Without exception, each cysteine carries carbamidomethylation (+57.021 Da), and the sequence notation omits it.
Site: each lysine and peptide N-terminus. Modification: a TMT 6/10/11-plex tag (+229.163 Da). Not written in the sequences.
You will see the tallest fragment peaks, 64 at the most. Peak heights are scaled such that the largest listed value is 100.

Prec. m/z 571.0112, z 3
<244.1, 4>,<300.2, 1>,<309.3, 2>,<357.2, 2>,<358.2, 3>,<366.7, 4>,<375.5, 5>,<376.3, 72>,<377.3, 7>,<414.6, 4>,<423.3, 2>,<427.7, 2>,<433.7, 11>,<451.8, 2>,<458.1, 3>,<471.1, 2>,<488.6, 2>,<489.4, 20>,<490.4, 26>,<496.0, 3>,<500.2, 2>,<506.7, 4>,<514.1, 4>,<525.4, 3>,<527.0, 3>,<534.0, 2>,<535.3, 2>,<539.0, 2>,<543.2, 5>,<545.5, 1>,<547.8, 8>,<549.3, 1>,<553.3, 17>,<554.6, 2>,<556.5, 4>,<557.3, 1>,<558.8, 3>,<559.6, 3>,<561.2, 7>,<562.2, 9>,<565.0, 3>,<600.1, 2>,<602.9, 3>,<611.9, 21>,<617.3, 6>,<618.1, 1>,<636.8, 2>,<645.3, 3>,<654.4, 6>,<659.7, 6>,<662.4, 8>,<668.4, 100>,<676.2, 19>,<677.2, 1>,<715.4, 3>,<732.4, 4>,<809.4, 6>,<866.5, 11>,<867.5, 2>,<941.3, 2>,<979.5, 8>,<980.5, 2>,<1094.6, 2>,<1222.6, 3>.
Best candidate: FALTFGLDQIK (0.50); else FALTFGLDQLK (0.50)
Measured neutral mass: 1710.012 Da
Ions assigned, assuming the first:
309.3: y3++
358.2: y1-H2O+
366.7: y4++
376.3: y1+
433.7: b6++
451.8: y6++
489.4: y2+
490.4: b7++
525.4: y7++
543.2: b3-H2O+
547.8: b8++
561.2: b3+
602.9: b9-H2O++
611.9: b9++
617.3: y3+
618.1: y3+ 13C
662.4: b4+
715.4: y4-NH3+
732.4: y4+
809.4: b5+
866.5: b6+
867.5: b6+ 13C
979.5: b7+
980.5: b7+ 13C
1094.6: b8+
1222.6: b9+

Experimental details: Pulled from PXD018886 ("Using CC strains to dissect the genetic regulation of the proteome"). The sample material stems from Mus musculus. Recorded for this sample: material: liver; strain: Collaborative Cross inbred strains (mixed); mixed: 10 Collaborative Cross mice of both sexes plus pooled reference channel. Enzymatic digestion was performed using trypsin. The mass spectrometer used was Orbitrap Fusion Lumos, with CID as the fragmentation method. Fragment masses are of low resolution, good to about 0.5 m/z.